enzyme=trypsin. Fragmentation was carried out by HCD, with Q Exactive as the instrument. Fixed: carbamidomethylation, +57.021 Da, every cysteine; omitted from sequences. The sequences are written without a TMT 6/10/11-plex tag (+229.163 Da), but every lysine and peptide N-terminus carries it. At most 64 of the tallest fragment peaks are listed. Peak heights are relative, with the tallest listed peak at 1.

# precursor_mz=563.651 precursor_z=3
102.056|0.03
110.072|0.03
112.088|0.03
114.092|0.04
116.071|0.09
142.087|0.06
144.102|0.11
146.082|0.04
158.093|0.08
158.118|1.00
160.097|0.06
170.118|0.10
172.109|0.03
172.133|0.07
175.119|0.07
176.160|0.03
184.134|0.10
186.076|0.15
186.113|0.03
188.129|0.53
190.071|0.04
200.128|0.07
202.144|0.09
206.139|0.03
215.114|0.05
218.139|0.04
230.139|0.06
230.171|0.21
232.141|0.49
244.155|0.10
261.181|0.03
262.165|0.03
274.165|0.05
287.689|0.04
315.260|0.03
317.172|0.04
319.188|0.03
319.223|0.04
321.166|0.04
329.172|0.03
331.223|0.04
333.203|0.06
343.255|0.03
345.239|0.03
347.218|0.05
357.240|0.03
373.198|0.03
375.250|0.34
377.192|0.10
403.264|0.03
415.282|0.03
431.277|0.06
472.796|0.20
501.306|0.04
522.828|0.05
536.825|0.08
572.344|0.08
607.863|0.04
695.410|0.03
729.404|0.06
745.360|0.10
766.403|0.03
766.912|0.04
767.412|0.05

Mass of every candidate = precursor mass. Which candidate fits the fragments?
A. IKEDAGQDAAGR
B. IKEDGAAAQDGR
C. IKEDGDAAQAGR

B
Match counts for b and y ions: 8 for A, 11 for B and 8 for C.

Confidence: 0.99
What each peak is: 175.119 y(1); 232.141 y(2); 745.360 y(8); 343.255 b(1); 415.282 b(3)²⁺; 472.796 b(4)²⁺; 501.306 b(5)²⁺; 536.825 b(6)²⁺; 572.344 b(7)²⁺; 607.863 b(8)²⁺; 729.404 b(10)²⁺; 158.093 y(1)-NH3; 215.114 y(2)-NH3; 315.260 a(1); 102.056 imm. E; 112.088 imm. R-NH3; 230.171 whole tag